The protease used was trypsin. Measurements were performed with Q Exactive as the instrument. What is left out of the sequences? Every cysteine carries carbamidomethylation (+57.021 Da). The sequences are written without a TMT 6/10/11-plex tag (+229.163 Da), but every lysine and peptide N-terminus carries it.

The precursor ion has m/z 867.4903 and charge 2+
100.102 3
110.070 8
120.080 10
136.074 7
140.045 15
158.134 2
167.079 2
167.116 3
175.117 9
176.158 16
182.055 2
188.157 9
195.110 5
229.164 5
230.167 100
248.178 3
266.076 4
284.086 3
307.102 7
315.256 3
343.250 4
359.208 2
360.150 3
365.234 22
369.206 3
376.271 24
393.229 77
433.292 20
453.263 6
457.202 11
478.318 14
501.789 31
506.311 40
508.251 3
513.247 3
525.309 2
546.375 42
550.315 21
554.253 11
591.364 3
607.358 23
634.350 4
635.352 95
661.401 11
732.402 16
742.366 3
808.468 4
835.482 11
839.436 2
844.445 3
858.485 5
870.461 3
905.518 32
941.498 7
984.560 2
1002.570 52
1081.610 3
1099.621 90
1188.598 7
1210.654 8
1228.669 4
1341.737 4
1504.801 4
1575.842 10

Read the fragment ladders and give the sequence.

Precursor m/z 867.4903, charge 2+, neutral mass 1732.966 Da.

We read the y series from the C-terminus, starting from water plus a proton (19.018):
y1 376.271: +357.253 = K(+229.16)
y2 433.292: +57.021 = G
y3 546.375: +113.083 = L/I
y4 661.401: +115.026 = D
y5 808.468: +147.067 = F
y6 905.518: +97.050 = P
y7 1002.570: +97.052 = P
y8 1099.621: +97.051 = P
y9 1228.669: +129.048 = E
y10 1341.737: +113.068 = L/I
How far from the last y ion to MH+? 392.24 = Y with the terminal +229.16

From a start of one proton (1.007), the b ions read from the N-terminal end:
b1 393.229: +392.222 = Y with the terminal +229.16
b2 506.311: +113.082 = L/I
b3 635.352: +129.041 = E
b4 732.402: +97.050 = P
b(n) 1188.598: +456.196 = a gap, left open
Mass difference, last b ion to MH+ minus H2O: 527.36 = a gap, left open

YIEPPPFDLGK, calculated mass 1732.981 Da, is the peptide that was matched. Caveat: nothing in these steps tells L from I.

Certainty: confident, 99%
Peak identities:
120.080: F immonium
136.074: Y immonium
167.116: int. PP-CO
195.110: int. PP
230.167: whole tag
360.150: int. PFD
365.234: a1
376.271: y1
393.229: b1
433.292: y2
453.263: y6++
457.202: int. PPFD
478.318: a2
501.789: y7++
506.311: b2
546.375: y3
550.315: y8++
554.253: int. PPPFD
607.358: a3
635.352: b3
661.401: y4
732.402: b4
808.468: y5
858.485: precursor-H2O++
905.518: y6
984.560: y7-H2O
1002.570: y7
1081.610: y8-H2O
1099.621: y8
1188.598: b8
1210.654: y9-H2O
1228.669: y9
1341.737: y10